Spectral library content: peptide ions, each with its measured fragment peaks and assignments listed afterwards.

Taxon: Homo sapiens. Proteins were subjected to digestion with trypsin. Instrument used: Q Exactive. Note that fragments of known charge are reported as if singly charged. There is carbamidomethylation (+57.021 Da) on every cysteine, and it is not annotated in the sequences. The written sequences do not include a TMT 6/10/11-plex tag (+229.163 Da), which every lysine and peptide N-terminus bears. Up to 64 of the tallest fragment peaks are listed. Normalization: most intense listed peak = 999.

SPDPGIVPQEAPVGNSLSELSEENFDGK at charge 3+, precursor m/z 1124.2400
154.2555 : 18,
168.8360 : 11,
169.1330 : 39,
169.5100 : 12,
173.0165 : 12,
176.1588 : 13,
191.4945 : 12,
198.1229 : 30 (PQ-28 internal),
217.3631 : 14,
226.1181 : 46 (PQ internal),
230.1695 : 130 (intact tag),
238.4923 : 13,
268.1645 : 16 (PGI internal),
310.4066 : 16,
312.1535 : 20,
317.2014 : 51 (b(1)),
325.6766 : 16,
355.1595 : 159 (PQE internal),
368.1909 : 20 (PVGN internal),
371.7984 : 16,
376.2744 : 29 (y(1)),
398.1971 : 16,
426.1973 : 131 (PQEA internal),
433.2954 : 472 (y(2)),
525.6876 : 17,
529.2802 : 664 (b(3)),
548.3229 : 100 (y(3)),
683.3509 : 158 (b(5)),
695.3902 : 92 (y(4)),
768.4419 : 240 (a(6)),
796.4377 : 665 (b(6)),
809.4319 : 145 (y(5)),
867.5156 : 24 (a(7)),
872.8238 : 20,
895.5063 : 999 (b(7)),
938.4791 : 73 (y(6)),
1067.5170 : 148 (y(7)),
1154.5485 : 294 (y(8)),
1249.6639 : 24 (b(10)),
1267.6282 : 114 (y(9)),
1320.6943 : 138 (b(11)),
1483.7061 : 157 (y(11)),
1601.5018 : 22,
1752.3857 : 26
Estimated confidence: 99%

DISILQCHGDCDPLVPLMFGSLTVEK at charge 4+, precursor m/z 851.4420
120.0808 : 34 (imm. F),
132.0809 : 41,
136.0755 : 141,
155.0812 : 43,
159.0915 : 435,
169.1334 : 131,
170.0598 : 28,
175.1187 : 41,
183.1492 : 66,
187.0863 : 55,
197.1282 : 33,
204.1128 : 34,
211.1438 : 72,
230.1700 : 87 (intact tag),
283.1761 : 29,
298.1183 : 107,
315.1446 : 73,
331.2174 : 123,
341.1813 : 59,
350.1495 : 43,
376.2751 : 90 (y(1)),
390.2088 : 88,
503.2935 : 54,
505.3185 : 142 (y(2)),
517.2951 : 110,
545.3135 : 51 (b(3)),
574.3174 : 193,
590.3268 : 59,
591.3378 : 119,
604.3867 : 61 (y(3)),
658.3959 : 75 (b(4)),
674.3807 : 74,
675.3845 : 109,
702.3757 : 999,
705.4332 : 101 (y(4)),
760.4293 : 71,
761.4326 : 100,
771.4810 : 40 (b(5)),
837.4436 : 90,
838.4467 : 205,
847.4626 : 109,
848.4663 : 256,
865.4393 : 294,
866.4422 : 707,
899.5380 : 66 (b(6)),
946.5293 : 34,
1024.5269 : 151,
1044.5867 : 282,
1051.5204 : 60,
1052.5234 : 290,
1059.5710 : 60 (b(7)),
1101.6067 : 163,
1153.5898 : 29,
1158.6292 : 635,
1180.5804 : 280,
1271.7144 : 276,
1279.6467 : 37,
1368.6774 : 75 (b(10)),
1371.7863 : 69,
1626.7100 : 31 (b(12)-17),
1643.7325 : 541 (b(12)),
1740.7836 : 69 (b(13)),
1825.8757 : 54 (a(14)),
1853.8722 : 85 (b(14))
Estimated confidence: 99%